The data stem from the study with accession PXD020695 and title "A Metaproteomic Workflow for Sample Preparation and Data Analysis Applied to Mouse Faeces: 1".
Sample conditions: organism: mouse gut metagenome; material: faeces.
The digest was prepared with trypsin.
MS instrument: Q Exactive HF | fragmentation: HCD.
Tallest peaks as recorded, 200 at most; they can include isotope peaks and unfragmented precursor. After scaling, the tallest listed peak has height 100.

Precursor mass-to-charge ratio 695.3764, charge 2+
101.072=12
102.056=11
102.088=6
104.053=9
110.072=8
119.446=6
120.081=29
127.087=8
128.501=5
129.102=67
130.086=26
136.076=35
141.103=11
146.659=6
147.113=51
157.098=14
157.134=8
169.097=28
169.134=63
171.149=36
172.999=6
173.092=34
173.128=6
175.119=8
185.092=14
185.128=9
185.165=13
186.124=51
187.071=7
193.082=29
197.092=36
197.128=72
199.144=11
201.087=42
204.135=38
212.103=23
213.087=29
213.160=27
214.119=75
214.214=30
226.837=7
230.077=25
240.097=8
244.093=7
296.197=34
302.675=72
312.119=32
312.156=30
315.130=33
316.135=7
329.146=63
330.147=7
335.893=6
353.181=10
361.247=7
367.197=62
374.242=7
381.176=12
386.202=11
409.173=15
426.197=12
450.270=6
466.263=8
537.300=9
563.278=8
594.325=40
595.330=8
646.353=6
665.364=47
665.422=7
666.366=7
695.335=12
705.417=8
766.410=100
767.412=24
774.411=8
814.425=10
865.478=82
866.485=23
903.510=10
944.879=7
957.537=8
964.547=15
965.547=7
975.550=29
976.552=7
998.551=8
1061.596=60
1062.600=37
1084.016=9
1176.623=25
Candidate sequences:
- VNDPVVTAGGIYGK, near certain
Elemental formula: C62H100N16O20
Calculated monoisotopic mass: 1388.7300 Da
Cleavages seen: 11 of 13
Measured neutral mass: 1388.738 Da
Residues whose order the peaks leave open: V1-N2, G10-I11
Peak identities: 147.11 = y1 | 204.14 = y2 | 367.20 = y3 | 537.30 = y5 | 594.33 = y6 | 665.36 = y7 | 766.41 = y8 | 865.48 = y9 | 964.55 = y10 | 1061.60 = y11 | 1176.62 = y12 | 214.12 = b2 | 329.15 = b3 | 426.20 = b4 | 129.10 = y1-H2O | 130.09 = y1-NH3 | 197.09 = b2-NH3 | 312.12 = b3-NH3 | 409.17 = b4-NH3 | 186.12 = a2 | 169.13 = internal PV-CO | 171.15 = internal VV-CO | 173.09 = internal TA | 185.09 = internal DP-CO | 197.13 = internal PV | 199.14 = internal VV | 213.09 = internal DP | 230.08 = internal ND | 296.20 = internal PVV | 312.16 = internal DPV | 136.08 = imm(Y) | 330.15 = b3 isotope | 595.33 = y6 isotope | 666.37 = y7 isotope | 767.41 = y8 isotope | 866.49 = y9 isotope | 965.55 = y10 isotope | 1062.60 = y11 isotope